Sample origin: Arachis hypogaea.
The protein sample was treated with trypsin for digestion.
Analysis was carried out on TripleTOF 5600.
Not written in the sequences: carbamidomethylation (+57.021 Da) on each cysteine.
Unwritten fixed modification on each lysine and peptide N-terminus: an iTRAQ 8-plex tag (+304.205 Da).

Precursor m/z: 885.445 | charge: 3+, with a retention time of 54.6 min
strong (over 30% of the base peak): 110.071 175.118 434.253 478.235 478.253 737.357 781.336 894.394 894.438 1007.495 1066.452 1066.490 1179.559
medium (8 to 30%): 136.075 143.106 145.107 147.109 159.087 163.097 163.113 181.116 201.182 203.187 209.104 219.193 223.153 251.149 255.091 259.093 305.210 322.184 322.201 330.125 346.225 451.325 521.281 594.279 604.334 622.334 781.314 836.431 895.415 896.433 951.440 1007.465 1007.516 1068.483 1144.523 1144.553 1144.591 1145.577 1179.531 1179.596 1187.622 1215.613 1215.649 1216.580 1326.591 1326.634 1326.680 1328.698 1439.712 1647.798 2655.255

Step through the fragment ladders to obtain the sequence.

The precursor at m/z 885.445, charge 3+, has a neutral mass of 2653.313 Da.

y series (read from the C-terminus; start 19.018, water plus a proton):
y1 175.118: +156.100 = R
y? 478.253: +303.135 = a gap that may be M(+15.99) + R (this step gives no order)
y? 781.336: +303.083 = an open gap
y? 1007.495: +226.159 = a mass that would fit L/I + L/I
y? 1144.553: +137.058 = H
Last y ion to MH+: 1509.77 = an open gap

From the N-terminus, the b series, with one proton (1.007) as its origin:
b1 434.253: +433.246 = E with the terminal +304.21
b2 521.281: +87.028 = S
b3 622.334: +101.053 = T
b4 737.357: +115.023 = D
b5 836.431: +99.074 = V
b6 951.440: +115.009 = D
b8 1179.559: +228.119 = a gap that may be D + L/I, or E + V (this step gives no order)
b9 1326.634: +147.075 = F
b10 1439.712: +113.078 = L/I
b12 1647.798: +208.086 = a gap that may be A + H (this step gives no order)

From b 1439.712, y 1144.553 and the neutral mass: 71.06 = A

Putting the steps together: ESTDVD<gap 228.119>FLAH<gap 226.159><gap 303.083><gap 303.135>R. This is not a full sequence. L stands for leucine or isoleucine, which have the same mass.

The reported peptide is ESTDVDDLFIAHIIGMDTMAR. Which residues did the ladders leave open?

Gap 228.119 -> DL (228.111)
Gap 226.159 -> II (226.168)
Gap 303.083 -> GMD (303.089)
Gap 303.135 -> TMA (303.125)
The peptide's calculated mass is 2653.303 Da.

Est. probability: 99%
Fragment assignments: 110.071 imm H, 175.118 y1, 209.104 AH internal, 223.153 HI-CO internal, 251.149 HI internal, 305.210 whole tag, 322.184 IAH internal, 330.125 DVD internal, 434.253 b1, 478.253 y4, 521.281 b2, 604.334 b3-H2O, 622.334 b3, 737.357 b4, 781.336 y7, 836.431 b5, 951.440 b6, 1007.495 y9, 1066.490 b7, 1144.553 y10, 1179.559 b8, 1215.613 y11, 1326.634 b9, 1328.698 y12, 1439.712 b10, 1647.798 b12